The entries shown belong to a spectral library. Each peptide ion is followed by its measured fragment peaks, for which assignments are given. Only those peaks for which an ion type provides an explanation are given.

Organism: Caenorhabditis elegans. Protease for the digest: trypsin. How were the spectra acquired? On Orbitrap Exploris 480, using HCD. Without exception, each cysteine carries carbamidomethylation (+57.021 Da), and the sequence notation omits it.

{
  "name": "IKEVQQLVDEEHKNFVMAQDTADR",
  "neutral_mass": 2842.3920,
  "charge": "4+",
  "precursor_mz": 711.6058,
  "peak_list": {"120.081": [0.12, "Imm-F"], "175.118": [0.25, "y1"], "242.185": [0.12, "b2"], "344.155": [0.18, "y3-NH3"], "361.184": [0.14, "y3"], "462.225": [0.52, "y4"], "470.294": [0.11, "b4"], "577.257": [1.00, "y5"], "688.280": [0.27, "y6-NH3"], "705.311": [0.73, "y6"], "726.415": [0.19, "b6"], "776.346": [0.87, "y7"], "839.499": [0.21, "b7"], "907.388": [0.87, "y8"], "919.467": [0.20, "b15++"], "953.418": [0.26, "y16++"], "969.009": [0.34, "b16++"], "1006.470": [0.15, "y9"], "1034.504": [0.14, "b17++"]}
}
ID confidence: 0.98